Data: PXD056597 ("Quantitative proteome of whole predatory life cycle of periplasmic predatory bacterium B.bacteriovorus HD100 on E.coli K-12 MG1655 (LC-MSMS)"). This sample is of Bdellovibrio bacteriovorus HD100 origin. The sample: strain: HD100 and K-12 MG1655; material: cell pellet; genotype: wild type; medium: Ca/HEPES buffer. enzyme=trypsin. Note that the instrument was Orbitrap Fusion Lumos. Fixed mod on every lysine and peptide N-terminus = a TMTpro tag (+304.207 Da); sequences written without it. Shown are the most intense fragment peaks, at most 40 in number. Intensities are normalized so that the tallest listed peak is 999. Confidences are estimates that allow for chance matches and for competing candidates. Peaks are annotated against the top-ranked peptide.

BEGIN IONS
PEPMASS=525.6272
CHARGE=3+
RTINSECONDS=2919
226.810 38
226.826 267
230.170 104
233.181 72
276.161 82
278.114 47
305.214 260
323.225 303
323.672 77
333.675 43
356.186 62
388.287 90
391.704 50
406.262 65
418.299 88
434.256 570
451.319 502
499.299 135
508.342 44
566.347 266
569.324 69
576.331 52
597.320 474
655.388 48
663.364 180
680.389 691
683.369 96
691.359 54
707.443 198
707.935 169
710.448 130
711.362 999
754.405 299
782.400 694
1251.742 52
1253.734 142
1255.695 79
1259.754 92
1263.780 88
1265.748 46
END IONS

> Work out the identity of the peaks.
y1 +K at 451.319 | y2 +D at 566.347 | y3 +N at 680.389 | b1 +E at 434.256 | b2 +Y at 597.320 | b3 +N at 711.362 | b4 +A at 782.400 | y3-NH3 at 663.364 | a1 at 406.262 | a2 at 569.324 | a3 at 683.369 | a4 at 754.405 | YN internal at 278.114 | tag ion at 305.214

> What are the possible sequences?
{"EYNAINDK": "99%"}

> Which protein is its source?
Energy-dependent translational throttle protein EttA (ettA, Q6MNC7), residues 104 to 111.

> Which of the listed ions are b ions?
b1, b2, b3 and b4.